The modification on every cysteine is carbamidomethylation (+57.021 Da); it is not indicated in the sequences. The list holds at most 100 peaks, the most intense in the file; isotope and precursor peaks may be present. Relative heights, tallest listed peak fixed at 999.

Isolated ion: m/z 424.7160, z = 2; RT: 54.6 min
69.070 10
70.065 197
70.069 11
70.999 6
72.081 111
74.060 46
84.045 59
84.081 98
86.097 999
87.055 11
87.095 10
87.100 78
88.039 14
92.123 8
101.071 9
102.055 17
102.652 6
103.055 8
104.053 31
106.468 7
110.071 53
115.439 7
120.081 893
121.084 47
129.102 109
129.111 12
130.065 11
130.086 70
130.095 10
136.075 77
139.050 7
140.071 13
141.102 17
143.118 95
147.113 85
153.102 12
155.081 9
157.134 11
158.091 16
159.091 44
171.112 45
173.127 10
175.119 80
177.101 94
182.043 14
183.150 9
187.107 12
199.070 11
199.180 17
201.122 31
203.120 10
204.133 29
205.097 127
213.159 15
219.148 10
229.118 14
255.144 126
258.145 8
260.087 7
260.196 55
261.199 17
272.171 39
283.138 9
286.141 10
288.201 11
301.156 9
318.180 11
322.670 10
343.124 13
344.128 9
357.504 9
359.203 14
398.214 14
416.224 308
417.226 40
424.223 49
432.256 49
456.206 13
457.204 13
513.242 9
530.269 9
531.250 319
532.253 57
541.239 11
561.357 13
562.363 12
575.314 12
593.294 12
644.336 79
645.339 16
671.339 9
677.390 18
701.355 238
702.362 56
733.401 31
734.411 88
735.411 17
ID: FGLDGSPR, 0.99
Molecular formula: C37H57N11O12
Monoisotopic mass: 847.4188 Da
Error: -1.6 ppm
Protein: UBE2Q (MEDL_34767, A0A8S3SRH1)
Neutral mass: 847.417 Da
Order taken from the database: none
Identified fragments: 70.065 [imm. P]; 86.097 [imm. L/I]; 87.100 [imm. L/I isotope]; 88.039 [imm. D]; 120.081 [imm. F]; 121.084 [imm. F isotope]; 143.118 [internal GL-28]; 158.091 [y(1)-17]; 171.112 [internal GL]; 175.119 [y(1)]; 177.101 [a(2)]; 201.122 [internal LD-28]; 205.097 [b(2)]; 229.118 [internal LD]; 255.144 [y(2)-17]; 260.087 [internal DGS]; 272.171 [y(2)]; 286.141 [internal GLD]; 318.180 [b(3)]; 322.670 [y(6)^2]; 359.203 [y(3)]; 398.214 [y(4)-18]; 416.224 [y(4)]; 417.226 [y(4) isotope]; 513.242 [y(5)-18]; 531.250 [y(5)]; 532.253 [y(5) isotope]; 644.336 [y(6)]; 645.339 [y(6) isotope]; 701.355 [y(7)]; 702.362 [y(7) isotope]

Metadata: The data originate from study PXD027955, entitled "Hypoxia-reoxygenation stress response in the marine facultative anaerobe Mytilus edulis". Sample origin: Mytilus edulis. Conditions of this sample: material: digestive gland mitochondria; extract: phosphoprotein enrichment; treatment: normoxic control. Peptides were produced with trypsin as the protease. Spectrometer: Q Exactive.